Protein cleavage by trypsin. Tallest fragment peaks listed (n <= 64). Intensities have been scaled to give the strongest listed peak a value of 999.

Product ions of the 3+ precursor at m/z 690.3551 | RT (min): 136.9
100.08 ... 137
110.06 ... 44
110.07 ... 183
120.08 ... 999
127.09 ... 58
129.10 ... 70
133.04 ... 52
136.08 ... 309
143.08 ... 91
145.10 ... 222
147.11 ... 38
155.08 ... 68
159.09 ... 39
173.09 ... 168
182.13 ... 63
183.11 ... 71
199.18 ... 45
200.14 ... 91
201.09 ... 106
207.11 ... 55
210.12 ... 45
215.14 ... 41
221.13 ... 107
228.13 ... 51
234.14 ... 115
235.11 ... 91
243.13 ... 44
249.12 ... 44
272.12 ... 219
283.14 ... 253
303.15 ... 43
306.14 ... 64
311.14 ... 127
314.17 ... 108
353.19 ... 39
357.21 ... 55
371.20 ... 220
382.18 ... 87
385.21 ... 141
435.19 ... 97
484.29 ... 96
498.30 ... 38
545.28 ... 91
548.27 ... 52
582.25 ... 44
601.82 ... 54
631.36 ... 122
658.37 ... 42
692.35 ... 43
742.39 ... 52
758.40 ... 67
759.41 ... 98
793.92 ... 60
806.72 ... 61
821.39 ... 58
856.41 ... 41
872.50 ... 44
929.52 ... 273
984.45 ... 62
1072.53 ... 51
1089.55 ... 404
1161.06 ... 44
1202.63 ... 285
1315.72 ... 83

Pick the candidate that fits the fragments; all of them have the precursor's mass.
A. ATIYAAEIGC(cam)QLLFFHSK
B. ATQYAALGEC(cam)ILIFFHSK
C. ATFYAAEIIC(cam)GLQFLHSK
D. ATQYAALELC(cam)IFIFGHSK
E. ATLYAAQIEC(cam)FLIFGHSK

C, peptide ATFYAAEIIC(cam)GLQFLHSK. The matched b and y ions number 4 for A, 4 for B, 17 for C, 4 for D and 4 for E.

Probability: 0.99
What each peak is: 110.07 (immonium H), 120.08 (immonium F), 129.10 (y1-H2O), 133.04 (immonium C(cam)), 136.08 (immonium Y), 143.08 (AA internal), 145.10 (a2), 147.11 (y1), 155.08 (b2-H2O), 173.09 (b2), 201.09 (AE internal), 207.11 (YA-CO internal), 215.14 (EI-CO internal), 221.13 (TF-CO internal), 234.14 (y2), 235.11 (YA internal), 243.13 (EI internal), 249.12 (TF internal), 272.12 (AAE internal), 283.14 (FY-CO internal), 306.14 (YAA internal), 311.14 (FY internal), 314.17 (AEI internal), 353.19 (y3-H2O), 371.20 (y3), 382.18 (FYA internal), 385.21 (AAEI internal), 435.19 (YAAE internal), 484.29 (y4), 545.28 (y9^2), 601.82 (y10^2), 631.36 (y5), 658.37 (y11^2), 742.39 (y6-NH3), 758.40 (y13^2), 759.41 (y6), 793.92 (y14^2), 872.50 (y7), 929.52 (y8), 1072.53 (y9-NH3), 1089.55 (y9), 1202.63 (y10), 1315.72 (y11)